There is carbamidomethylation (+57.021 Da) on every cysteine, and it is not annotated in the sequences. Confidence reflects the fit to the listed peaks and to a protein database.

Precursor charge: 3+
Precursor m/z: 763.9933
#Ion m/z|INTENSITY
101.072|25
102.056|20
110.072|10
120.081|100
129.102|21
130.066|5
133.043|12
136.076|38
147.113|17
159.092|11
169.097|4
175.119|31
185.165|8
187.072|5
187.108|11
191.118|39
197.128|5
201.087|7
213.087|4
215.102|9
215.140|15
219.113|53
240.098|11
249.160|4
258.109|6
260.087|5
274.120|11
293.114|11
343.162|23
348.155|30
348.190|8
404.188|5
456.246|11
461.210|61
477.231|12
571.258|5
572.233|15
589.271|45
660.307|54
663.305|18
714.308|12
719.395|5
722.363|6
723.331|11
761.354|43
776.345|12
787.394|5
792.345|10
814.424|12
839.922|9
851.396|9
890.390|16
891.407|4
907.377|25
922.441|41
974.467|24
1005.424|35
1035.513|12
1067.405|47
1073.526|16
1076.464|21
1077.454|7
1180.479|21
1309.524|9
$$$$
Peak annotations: 175.119: y1, 404.188: y4, 461.210: y5, 589.271: y6, 660.307: y7, 761.354: y8, 890.390: y9, 1005.424: y10, 1076.464: y11, 891.407: y17^2, 571.258: y6-H2O, 274.120: b3-H2O, 776.345: b8-H2O, 187.072: int. AD, 197.128: int. TL-H2O, 215.140: int. TL, 240.098: int. EQ-H2O, 258.109: int. EQ, 293.114: int. YE, 101.072: immonium Q, 102.056: immonium E, 120.081: immonium F, 133.043: immonium C(cam), 136.076: immonium Y
Shortlist:
  GSFGCATLYEQADETAQGGGDR | 90%
Modifications: only the fixed ones
Formula: C93H140N28O38S
Theoretical neutral mass: 2288.9604 Da
Precursor error: -1.0 ppm
Protein match: non-specific serine/threonine protein kinase (25N14.205, Q586J4)
Position in protein: 25-46
Neutral mass: 2288.958 Da
Order not shown by the fragments: G1-C5, A6-Q11, G19-D21

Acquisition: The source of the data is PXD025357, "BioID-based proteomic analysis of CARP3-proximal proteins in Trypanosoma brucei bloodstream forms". Organism: Trypanosoma brucei. The sample: material: cells; time: bloodstream form. enzyme=trypsin. Acquisition instrument: Q Exactive. Fragments with a clear isotope pattern were recalculated as singly charged ions.